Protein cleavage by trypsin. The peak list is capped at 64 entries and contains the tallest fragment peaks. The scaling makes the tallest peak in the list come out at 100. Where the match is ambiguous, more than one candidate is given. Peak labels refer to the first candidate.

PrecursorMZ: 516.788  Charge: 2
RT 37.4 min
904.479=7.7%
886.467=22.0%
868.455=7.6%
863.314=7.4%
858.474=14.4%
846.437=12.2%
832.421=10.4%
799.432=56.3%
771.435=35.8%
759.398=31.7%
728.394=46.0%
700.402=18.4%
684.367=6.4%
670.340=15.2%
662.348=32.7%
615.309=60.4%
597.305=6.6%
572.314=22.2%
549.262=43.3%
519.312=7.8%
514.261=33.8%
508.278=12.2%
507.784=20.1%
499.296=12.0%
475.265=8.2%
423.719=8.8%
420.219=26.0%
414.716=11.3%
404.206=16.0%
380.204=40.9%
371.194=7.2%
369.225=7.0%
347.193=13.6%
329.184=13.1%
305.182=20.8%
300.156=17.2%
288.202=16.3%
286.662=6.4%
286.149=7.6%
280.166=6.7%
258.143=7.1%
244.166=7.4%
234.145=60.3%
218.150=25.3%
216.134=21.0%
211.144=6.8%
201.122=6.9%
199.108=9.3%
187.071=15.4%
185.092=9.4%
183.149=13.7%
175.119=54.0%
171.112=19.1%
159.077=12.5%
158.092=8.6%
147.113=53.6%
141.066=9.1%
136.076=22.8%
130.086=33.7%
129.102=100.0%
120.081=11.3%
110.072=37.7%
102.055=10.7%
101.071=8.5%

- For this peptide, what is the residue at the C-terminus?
  It is lysine (K).

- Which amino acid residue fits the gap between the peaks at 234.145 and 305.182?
  Gap 71.037: alanine (A), residue mass 71.037.

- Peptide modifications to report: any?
  None to report.

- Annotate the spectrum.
  y1-18 at 129.10; b5 at 615.31; y2 at 234.15; b7 at 799.43; y1 at 147.11; b6 at 728.39; a7 at 771.44; b4 at 514.26; y1-17 at 130.09; b8 at 886.47; y2-18 at 216.13; y3 at 305.18; precursor-18^2 at 507.78; a6 at 700.40; precursor-17^2 at 508.28; immonium E at 102.06; y5 at 519.31; b2 at 286.15; b8-18 at 868.46; y4-17^2 at 201.12; b5-18 at 597.31

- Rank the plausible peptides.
  RELDTIASK
Est. probability: 99%

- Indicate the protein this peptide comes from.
  Integrin alpha-M (Itgam, P05555), residues 298 to 306 (shared; other genes: 6).

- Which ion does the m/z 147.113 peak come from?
  Identity of m/z 147.113: y1 - the last residue (K), charge 1+.

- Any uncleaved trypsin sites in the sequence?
  Cleavage did not occur after R1; the total is 1.